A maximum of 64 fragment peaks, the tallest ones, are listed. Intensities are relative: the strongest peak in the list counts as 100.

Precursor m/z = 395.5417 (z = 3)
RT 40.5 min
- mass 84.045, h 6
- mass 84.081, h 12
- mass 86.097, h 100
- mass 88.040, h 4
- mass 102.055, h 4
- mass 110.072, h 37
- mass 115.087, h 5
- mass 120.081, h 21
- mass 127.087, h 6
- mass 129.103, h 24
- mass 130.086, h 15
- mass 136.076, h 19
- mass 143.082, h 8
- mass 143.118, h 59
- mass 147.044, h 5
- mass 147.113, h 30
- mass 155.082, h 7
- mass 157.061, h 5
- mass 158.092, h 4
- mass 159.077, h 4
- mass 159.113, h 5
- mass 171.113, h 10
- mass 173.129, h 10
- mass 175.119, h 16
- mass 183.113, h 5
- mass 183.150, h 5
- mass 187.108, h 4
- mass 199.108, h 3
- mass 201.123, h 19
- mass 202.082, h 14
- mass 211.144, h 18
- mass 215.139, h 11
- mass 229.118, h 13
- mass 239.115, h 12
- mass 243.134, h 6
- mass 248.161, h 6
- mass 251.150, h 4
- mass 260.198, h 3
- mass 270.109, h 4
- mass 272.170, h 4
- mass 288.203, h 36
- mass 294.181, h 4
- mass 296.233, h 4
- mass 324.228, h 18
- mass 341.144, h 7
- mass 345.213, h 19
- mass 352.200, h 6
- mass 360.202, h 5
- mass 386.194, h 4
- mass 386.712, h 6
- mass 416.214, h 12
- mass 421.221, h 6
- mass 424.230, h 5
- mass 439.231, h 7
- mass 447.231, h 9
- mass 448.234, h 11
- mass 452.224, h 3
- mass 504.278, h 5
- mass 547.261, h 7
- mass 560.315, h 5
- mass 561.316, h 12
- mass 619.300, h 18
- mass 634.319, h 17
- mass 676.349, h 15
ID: VSNLHPDQFK
Probability correct: 98%
Competing matches: none in contention
Monoisotopic mass: 1183.5986 Da | Precursor error: +4.0 ppm | Bond coverage: 5 of 9 | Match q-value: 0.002 | Protein's organism: Caenorhabditis elegans | Neutral mass: 1183.603 Da
Peak labels: 84.045 [Q-17 immonium] | 84.081 [K-17 immonium] | 86.097 [L/I immonium] | 88.040 [D immonium] | 110.072 [H immonium] | 120.081 [F immonium] | 129.103 [y1-18] | 130.086 [y1-17] | 147.113 [y1] | 159.113 [a2] | 187.108 [b2] | 294.181 [y2] | 341.144 [PDQ internal] | 386.194 [y6(2+)] | 452.224 [SNLH internal] | 634.319 [y5]

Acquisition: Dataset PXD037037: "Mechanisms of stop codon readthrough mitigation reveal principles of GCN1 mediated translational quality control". Species in the dataset: Caenorhabditis elegans and Homo sapiens. Digestion of the proteins employed trypsin. Fragmentation was carried out by HCD, with Q Exactive HF as the instrument.